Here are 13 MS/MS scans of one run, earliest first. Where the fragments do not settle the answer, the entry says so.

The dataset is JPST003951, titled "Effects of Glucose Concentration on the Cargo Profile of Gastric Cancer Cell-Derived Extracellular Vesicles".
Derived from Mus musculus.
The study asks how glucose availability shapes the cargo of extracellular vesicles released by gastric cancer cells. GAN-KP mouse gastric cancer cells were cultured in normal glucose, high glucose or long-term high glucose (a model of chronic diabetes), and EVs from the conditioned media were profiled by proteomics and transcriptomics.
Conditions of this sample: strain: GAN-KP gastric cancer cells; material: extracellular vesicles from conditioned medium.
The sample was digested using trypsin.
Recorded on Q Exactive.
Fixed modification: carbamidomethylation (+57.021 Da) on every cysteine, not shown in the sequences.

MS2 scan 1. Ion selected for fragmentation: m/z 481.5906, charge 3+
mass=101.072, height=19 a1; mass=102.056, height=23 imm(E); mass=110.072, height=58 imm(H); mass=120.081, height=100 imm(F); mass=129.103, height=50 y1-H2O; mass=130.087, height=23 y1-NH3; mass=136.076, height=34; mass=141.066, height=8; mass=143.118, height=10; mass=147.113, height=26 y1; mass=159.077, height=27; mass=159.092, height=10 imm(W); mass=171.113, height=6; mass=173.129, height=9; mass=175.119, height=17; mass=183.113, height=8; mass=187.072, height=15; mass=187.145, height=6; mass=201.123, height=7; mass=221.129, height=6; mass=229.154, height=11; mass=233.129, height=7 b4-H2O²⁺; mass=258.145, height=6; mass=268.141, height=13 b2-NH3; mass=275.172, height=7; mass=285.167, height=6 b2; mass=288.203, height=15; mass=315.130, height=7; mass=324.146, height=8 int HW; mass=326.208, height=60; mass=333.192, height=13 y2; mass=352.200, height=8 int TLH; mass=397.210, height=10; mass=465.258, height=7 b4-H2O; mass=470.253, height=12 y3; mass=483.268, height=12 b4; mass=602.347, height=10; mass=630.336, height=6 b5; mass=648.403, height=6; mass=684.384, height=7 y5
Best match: QRPTFETLHWK (almost certain)
Mods: none

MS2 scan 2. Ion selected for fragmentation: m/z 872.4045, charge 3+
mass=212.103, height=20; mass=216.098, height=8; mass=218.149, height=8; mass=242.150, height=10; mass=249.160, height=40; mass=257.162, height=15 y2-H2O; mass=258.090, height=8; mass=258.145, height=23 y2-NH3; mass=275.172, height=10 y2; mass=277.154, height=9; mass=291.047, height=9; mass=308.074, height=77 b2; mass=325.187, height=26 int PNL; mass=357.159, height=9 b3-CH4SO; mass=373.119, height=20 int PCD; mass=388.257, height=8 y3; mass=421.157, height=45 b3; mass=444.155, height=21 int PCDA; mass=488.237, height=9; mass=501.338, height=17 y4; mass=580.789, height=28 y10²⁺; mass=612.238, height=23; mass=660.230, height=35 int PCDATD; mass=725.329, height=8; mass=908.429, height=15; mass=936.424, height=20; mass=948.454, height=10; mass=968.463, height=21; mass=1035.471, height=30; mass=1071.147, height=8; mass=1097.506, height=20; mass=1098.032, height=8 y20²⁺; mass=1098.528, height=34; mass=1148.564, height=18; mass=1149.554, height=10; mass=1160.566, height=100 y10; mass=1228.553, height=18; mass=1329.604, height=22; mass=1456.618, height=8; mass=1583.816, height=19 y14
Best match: M(+15.99)CLSSNGEHPNLVPCDATDLLQK (highly likely)
Mods: oxidation on M1

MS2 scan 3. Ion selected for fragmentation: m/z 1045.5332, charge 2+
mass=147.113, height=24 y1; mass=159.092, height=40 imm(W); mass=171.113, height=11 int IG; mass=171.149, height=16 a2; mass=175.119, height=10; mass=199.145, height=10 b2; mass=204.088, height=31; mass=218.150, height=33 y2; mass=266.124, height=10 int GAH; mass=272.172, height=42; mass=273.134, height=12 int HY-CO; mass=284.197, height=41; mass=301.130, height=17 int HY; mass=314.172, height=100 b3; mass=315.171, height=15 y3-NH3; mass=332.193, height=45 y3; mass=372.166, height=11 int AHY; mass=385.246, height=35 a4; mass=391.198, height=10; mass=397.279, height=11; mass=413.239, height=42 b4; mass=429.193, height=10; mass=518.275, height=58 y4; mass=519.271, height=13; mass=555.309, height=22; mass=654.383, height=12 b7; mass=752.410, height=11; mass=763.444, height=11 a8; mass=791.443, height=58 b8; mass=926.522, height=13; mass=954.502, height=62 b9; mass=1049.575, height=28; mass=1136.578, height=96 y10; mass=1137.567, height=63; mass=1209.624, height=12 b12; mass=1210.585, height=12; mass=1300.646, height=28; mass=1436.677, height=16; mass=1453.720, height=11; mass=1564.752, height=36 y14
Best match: VVDVIGAHYPGTYTVWNAK (highly likely)
Mods: none

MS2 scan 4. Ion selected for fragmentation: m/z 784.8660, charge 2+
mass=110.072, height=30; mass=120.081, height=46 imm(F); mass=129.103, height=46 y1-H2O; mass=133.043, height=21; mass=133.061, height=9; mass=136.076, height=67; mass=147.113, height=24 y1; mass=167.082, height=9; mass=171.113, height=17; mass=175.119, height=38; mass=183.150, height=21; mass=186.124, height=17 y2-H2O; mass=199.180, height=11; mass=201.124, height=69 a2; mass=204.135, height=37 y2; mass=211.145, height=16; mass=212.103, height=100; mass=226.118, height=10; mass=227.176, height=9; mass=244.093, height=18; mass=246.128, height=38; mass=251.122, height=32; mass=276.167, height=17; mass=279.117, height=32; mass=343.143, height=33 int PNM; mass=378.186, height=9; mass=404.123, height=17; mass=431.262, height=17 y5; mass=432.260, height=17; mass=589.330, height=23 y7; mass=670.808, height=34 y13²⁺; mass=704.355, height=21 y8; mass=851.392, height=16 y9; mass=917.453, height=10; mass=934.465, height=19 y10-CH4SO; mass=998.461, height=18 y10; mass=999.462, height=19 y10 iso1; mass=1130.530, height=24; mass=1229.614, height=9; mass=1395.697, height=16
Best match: DIPNMFM(+15.99)DSAGGLGK (almost certain)
Mods: oxidation on M7

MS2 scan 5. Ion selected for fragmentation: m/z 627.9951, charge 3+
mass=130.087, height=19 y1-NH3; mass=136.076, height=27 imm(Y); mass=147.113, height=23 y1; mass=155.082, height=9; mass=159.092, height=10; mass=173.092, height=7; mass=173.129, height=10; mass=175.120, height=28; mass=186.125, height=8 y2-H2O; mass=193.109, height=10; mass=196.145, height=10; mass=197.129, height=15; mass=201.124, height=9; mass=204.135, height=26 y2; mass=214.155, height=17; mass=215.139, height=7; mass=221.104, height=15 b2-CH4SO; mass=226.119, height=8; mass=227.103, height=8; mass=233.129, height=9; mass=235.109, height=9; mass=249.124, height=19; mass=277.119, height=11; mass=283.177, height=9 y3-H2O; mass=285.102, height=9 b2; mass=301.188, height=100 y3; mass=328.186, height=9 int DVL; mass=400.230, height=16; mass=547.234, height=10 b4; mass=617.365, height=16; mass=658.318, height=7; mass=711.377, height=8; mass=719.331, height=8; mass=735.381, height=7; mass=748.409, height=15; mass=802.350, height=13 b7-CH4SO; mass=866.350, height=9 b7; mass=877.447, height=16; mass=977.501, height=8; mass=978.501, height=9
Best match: HM(+15.99)YVFGDFKDVLIPGK (highly likely)
Mods: oxidation on M2

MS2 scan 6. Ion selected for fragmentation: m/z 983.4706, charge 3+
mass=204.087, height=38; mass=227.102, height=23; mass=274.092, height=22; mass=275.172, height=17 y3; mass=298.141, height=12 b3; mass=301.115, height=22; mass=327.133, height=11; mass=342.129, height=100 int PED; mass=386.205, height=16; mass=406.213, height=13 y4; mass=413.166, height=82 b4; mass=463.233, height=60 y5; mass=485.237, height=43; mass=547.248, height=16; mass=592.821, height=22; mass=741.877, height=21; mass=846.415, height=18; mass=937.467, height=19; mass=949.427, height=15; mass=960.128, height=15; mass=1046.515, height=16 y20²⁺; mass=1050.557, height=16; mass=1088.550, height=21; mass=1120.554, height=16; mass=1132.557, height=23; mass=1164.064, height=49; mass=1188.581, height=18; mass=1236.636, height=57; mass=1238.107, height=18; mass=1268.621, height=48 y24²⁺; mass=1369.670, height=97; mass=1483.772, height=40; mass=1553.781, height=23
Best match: APEDPLSM(+15.99)SCTRPPSAPNYLTAIGMGAK (about even)

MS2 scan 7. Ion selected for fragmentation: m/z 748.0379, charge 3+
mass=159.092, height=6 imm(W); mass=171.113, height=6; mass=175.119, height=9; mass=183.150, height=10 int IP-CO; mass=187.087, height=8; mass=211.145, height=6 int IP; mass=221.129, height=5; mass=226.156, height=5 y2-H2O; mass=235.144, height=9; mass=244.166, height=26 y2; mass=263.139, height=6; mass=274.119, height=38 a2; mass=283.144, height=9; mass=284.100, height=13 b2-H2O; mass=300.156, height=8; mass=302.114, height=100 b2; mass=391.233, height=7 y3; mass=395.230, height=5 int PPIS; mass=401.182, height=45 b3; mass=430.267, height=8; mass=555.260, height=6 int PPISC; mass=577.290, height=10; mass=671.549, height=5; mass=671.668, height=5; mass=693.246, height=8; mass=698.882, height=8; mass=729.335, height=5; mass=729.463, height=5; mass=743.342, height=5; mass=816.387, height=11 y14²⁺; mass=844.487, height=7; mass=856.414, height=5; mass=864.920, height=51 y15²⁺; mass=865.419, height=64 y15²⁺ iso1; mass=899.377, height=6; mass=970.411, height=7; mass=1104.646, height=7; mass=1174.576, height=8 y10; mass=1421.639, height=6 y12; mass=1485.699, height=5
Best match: DWVIPPISCPENEKGEFPK (almost certain)
Mods: only the fixed ones

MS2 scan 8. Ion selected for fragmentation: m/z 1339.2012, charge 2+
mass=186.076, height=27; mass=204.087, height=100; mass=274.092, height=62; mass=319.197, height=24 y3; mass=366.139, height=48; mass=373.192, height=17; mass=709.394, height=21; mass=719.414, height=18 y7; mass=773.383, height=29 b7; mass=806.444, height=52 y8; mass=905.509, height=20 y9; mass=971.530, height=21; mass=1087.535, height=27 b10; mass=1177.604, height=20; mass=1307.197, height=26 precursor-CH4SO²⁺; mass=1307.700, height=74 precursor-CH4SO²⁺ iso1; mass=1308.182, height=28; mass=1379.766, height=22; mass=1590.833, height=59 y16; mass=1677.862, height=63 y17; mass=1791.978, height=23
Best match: TGPM(+15.99)KEINLSPDSSSVIVSGLMVATK (highly likely)
Mods: oxidation on M4

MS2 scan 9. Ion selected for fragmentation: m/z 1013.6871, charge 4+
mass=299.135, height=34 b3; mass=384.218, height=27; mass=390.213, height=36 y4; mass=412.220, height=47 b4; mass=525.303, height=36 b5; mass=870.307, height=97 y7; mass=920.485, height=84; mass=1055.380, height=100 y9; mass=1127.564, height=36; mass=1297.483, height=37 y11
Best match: SPNIIMSDADMDWAVEQAHFAMFFNQGQCCCAGSR (about even)

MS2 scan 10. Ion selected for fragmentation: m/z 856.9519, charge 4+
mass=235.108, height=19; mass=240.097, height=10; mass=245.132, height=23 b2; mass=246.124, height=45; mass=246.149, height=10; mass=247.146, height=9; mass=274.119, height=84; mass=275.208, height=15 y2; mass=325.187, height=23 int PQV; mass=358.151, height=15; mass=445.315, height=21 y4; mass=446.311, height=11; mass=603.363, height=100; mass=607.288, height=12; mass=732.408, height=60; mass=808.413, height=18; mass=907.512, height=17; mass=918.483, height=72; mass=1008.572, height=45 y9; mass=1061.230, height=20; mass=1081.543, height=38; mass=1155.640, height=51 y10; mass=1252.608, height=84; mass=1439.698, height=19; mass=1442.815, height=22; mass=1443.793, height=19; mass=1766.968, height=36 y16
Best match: LMDNQQFQFGHALKPQVSSIFTSFLDGLKK (highly likely)
Mods: none

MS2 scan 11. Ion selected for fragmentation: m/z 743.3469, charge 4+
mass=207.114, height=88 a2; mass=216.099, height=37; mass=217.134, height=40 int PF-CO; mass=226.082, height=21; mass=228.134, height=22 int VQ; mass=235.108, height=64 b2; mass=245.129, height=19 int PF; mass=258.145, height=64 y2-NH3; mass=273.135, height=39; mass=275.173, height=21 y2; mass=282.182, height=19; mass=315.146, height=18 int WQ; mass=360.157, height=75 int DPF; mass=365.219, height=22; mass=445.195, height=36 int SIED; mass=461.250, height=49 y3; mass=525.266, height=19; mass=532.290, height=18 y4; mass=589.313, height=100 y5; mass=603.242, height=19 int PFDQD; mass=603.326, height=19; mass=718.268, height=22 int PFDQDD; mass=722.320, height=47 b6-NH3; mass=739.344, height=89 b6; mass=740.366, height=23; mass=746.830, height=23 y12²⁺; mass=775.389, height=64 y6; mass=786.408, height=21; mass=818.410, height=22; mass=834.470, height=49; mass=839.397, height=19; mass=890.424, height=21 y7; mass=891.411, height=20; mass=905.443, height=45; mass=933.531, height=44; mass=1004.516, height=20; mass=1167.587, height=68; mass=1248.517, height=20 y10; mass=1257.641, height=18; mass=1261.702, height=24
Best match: SFVQNYPVVSIEDPFDQDDWGAWQK (highly likely)
Mods: none

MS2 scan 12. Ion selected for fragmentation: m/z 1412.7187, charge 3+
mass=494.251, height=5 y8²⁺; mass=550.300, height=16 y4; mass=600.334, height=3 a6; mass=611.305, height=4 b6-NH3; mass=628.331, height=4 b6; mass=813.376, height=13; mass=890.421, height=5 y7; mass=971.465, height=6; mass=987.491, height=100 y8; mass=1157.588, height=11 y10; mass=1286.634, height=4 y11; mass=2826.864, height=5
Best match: QSLGELPGTVESLQEQVLSLLSQDQAQAEGLPPQDFLDR (about even)

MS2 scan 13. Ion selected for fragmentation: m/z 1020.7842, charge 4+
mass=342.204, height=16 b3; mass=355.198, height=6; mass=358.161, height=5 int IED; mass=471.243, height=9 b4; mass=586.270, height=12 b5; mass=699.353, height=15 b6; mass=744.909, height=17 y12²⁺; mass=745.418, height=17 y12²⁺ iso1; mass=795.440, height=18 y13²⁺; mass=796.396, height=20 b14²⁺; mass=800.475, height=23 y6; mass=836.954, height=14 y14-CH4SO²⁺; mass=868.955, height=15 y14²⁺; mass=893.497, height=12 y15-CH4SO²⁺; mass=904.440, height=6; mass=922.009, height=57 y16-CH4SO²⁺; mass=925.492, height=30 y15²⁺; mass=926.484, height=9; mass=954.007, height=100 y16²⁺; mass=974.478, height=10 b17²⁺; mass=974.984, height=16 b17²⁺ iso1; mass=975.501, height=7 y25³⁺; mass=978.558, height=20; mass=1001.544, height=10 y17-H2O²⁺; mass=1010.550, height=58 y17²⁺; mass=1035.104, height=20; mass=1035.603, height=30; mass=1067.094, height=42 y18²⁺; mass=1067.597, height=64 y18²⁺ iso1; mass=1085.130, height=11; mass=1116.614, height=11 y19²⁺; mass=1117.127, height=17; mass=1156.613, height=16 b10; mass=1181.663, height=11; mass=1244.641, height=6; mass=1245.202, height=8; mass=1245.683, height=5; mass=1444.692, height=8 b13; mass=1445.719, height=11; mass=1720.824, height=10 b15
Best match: DLIEDLKSELSSNFEQVILGLM(+15.99)TPTVLYDVQELRR (almost certain)
Mods: oxidation on M22